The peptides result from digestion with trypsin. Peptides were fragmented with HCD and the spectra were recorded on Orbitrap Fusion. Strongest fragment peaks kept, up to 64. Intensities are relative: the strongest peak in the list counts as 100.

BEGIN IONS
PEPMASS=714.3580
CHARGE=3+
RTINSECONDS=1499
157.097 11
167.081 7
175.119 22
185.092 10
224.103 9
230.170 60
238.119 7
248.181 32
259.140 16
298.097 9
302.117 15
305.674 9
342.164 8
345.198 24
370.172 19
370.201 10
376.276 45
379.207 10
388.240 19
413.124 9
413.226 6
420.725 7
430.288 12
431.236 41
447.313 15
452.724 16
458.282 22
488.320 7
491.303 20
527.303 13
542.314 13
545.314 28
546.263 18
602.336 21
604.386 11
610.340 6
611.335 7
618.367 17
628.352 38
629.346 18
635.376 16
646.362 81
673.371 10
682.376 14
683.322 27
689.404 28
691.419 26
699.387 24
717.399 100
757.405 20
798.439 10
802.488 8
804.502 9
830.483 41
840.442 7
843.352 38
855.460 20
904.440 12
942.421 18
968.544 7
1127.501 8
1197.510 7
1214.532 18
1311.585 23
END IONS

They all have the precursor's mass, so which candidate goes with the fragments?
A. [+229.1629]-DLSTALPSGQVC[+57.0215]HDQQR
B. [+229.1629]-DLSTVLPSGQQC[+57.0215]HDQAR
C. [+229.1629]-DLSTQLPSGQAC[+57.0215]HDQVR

Best fit: A
Matches (b and y ions) = 16 for A, 5 for B and 6 for C.

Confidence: 99%
Fragment annotation: PS-CO internal = 157.10; PS-H2O internal = 167.08; y1 = 175.12; PS internal = 185.09; whole tag = 230.17; C[+57.0215]H internal = 298.10; y5(2+) = 342.16; b1 = 345.20; PSGQ internal = 370.17; C[+57.0215]HD internal = 413.12; y3-H2O = 413.23; a2 = 430.29; y3 = 431.24; b2 = 458.28; b3-H2O = 527.30; b3 = 545.31; y4 = 546.26; a4 = 618.37; b4-H2O = 628.35; b4 = 646.36; y5 = 683.32; a5 = 689.40; b5-H2O = 699.39; b5 = 717.40; a6 = 802.49; b6 = 830.48; y6 = 843.35; y7 = 942.42; y9 = 1127.50; y10-NH3 = 1197.51; y10 = 1214.53; y11 = 1311.59